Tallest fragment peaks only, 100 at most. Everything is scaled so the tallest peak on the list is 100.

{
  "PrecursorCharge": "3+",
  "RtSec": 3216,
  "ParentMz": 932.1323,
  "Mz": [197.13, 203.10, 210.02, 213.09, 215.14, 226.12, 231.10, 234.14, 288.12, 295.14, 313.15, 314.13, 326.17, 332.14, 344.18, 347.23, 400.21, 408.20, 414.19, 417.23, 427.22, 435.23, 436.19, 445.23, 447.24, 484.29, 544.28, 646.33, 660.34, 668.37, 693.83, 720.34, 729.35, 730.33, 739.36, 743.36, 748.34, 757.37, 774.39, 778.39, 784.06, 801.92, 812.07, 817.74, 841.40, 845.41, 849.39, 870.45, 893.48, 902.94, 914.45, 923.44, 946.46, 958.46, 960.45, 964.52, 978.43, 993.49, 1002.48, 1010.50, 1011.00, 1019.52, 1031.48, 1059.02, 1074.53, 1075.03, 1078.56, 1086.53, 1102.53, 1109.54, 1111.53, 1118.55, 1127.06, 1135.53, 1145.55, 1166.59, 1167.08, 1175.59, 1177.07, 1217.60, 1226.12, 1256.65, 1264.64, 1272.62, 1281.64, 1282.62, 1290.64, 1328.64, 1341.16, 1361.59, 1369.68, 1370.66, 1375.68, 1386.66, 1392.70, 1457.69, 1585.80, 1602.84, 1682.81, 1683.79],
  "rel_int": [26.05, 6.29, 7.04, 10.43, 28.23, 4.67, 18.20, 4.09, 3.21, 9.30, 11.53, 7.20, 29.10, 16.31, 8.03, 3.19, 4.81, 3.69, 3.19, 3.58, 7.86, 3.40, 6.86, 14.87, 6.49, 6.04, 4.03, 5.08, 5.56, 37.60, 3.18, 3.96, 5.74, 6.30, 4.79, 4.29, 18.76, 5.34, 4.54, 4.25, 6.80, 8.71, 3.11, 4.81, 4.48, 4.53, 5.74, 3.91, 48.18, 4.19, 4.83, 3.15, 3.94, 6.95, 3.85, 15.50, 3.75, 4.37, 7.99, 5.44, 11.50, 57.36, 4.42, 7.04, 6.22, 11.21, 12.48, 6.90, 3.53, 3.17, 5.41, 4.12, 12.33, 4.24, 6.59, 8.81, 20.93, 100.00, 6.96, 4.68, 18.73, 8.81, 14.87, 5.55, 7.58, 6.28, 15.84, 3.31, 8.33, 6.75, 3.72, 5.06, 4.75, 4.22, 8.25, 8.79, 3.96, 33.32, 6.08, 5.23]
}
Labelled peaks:
m/z 197.13: b2-H2O
m/z 203.10: int. TE-CO
m/z 213.09: int. TE-H2O
m/z 215.14: b2
m/z 226.12: int. QP
m/z 231.10: int. TE
m/z 234.14: y2
m/z 295.14: int. PSQ-H2O
m/z 313.15: int. PSQ
m/z 314.13: int. TET-H2O
m/z 326.17: b3-H2O
m/z 332.14: int. TET
m/z 344.18: b3
m/z 347.23: y3
m/z 414.19: int. TPSQ
m/z 417.23: a4
m/z 427.22: b4-H2O
m/z 435.23: int. SHPI
m/z 436.19: int. PNSH
m/z 445.23: b4
m/z 447.24: y8²⁺
m/z 484.29: y4
m/z 646.33: int. PNSHPI
m/z 660.34: int. PQPSHI
m/z 668.37: y6
m/z 739.36: b7-H2O
m/z 757.37: b7
m/z 801.92: y14²⁺
m/z 817.74: y22³⁺
m/z 870.45: y15²⁺
m/z 893.48: y8
m/z 964.52: y9
m/z 1010.50: y18-H2O²⁺
m/z 1011.00: y18-NH3²⁺
m/z 1019.52: y18²⁺
m/z 1075.03: y19-NH3²⁺
m/z 1078.56: y10
m/z 1118.55: y20-NH3²⁺
m/z 1127.06: y20²⁺
m/z 1166.59: y21-H2O²⁺
m/z 1167.08: y21-NH3²⁺
m/z 1175.59: y21²⁺
m/z 1217.60: y22-NH3²⁺
m/z 1226.12: y22²⁺
m/z 1264.64: y11
m/z 1272.62: b23-NH3²⁺
m/z 1290.64: y23²⁺
m/z 1341.16: y24²⁺
m/z 1375.68: y12-NH3
m/z 1392.70: y12
m/z 1585.80: y14-NH3
m/z 1602.84: y14
Best candidate: ITETPSQPNSHPIQWNAPQPSHISK
Estimated confidence: firm, 99%
Precursor error: -3.0 ppm
Protein match: Fibronectin (FN1, P02751)
Residues: 616-640
Precursor neutral mass: 2793.375 Da
Order taken from the database: S6-Q7, P8-S10, P12-I13, P18-Q19, P20-S21, S24-K25

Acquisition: Species: Homo sapiens. Recorded for this sample: material: lung tissue; clinical group: adjacent non-malignant lung tissue; method: nanoLC-MS/MS, Q Exactive Plus, data-dependent, label-free. MS/MS fragmentation: HCD.